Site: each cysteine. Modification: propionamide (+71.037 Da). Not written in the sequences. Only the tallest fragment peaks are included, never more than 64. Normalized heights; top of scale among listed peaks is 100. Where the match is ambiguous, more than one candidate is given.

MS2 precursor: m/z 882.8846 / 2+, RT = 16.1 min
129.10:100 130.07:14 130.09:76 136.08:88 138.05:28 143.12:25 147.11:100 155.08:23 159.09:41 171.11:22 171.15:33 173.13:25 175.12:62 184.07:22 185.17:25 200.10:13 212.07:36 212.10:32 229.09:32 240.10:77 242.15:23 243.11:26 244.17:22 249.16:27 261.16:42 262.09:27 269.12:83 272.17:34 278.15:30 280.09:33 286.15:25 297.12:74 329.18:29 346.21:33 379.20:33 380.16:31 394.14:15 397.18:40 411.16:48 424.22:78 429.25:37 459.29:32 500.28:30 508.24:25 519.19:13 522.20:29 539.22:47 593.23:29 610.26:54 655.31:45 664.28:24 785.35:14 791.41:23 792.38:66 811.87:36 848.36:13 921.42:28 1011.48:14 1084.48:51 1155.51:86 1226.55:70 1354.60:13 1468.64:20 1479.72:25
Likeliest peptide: [+27.9949]-NPGNQAAYEHFETMK
Probability correct: 75%
Runners-up: -
Ion assignments:
- y1, 147.11
- y2, 278.15
- y3, 379.20
- y4, 508.24
- y5, 655.31
- y6, 792.38
- y7, 921.42
- y8, 1084.48
- y9, 1155.51
- y10, 1226.55
- y11, 1354.60
- y12, 1468.64
- y14²⁺, 811.87
- b2, 240.10
- b3, 297.12
- b4, 411.16
- b5, 539.22
- b6, 610.26
- y1-H2O, 129.10
- y1-NH3, 130.09
- b3-NH3, 280.09
- b4-NH3, 394.14
- b5-NH3, 522.20
- b6-NH3, 593.23
- b7-NH3, 664.28
- a2, 212.10
- a3, 269.12
- int(PG), 155.08
- int(QA), 200.10
- int(NQ), 243.11
- int(PGNQ), 397.18
- imm Y, 136.08

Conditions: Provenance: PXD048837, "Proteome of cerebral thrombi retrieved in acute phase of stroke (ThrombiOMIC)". The sample was prepared from Homo sapiens. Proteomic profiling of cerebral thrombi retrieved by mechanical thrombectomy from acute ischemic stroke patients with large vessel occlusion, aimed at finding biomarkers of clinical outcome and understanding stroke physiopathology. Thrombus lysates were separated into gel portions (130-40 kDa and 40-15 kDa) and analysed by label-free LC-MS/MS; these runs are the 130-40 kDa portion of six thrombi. Experimental condition: material: cerebral thrombus; clinical group: acute ischemic stroke with large vessel occlusion; treatment: mechanical thrombectomy; extract: gel portion 130-40 kDa, in-gel tryptic digest. Digested with trypsin. The measurements used Q Exactive as the mass spectrometer and HCD for fragmentation.